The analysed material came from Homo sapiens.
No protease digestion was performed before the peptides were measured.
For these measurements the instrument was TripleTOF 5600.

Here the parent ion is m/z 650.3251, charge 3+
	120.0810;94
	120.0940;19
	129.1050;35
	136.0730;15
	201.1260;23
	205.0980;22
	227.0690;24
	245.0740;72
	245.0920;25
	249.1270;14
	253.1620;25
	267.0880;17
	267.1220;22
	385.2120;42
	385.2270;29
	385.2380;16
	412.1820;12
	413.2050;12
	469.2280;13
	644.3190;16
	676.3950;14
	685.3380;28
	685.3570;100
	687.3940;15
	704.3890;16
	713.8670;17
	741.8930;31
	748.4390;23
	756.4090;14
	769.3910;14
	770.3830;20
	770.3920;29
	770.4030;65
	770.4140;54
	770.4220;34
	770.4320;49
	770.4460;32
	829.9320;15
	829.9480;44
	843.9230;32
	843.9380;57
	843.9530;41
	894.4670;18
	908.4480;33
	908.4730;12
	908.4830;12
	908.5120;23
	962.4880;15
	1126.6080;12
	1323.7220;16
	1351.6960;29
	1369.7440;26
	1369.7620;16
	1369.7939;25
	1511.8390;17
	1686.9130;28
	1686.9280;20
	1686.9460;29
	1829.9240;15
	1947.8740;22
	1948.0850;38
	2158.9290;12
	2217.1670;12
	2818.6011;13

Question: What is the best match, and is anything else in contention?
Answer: LRDYRKFFQDIGFED - confident

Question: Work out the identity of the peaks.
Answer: {"120.08": "imm. F", "136.07": "imm. Y", "245.07": "y2-H2O", "253.16": "b2-NH3", "385.21": "b3", "644.32": "precursor-H2O 3+", "676.40": "a5", "685.36": "b10 2+", "704.39": "b5", "741.89": "b11 2+", "770.40": "b12 2+", "843.94": "b13 2+", "908.47": "b14 2+", "962.49": "b7-NH3", "1126.61": "b8", "1351.70": "b10-H2O", "1369.74": "b10", "1686.91": "b13"}

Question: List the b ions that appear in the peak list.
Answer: b3, b5, b8, b10, b11, b12, b13 and b14.

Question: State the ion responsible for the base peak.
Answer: Peak at m/z 685.3570, assigned b10 2+: the first 10 residues (LRDYRKFFQD), charge 2+.

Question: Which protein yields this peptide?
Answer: Lysosomal phospholipase A and acyltransferase (PLA2G15, Q8NCC3), residues 292 to 306.

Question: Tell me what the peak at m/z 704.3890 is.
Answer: Ion b5 is the peak at m/z 704.3890: the first 5 residues (LRDYR), charge 1+.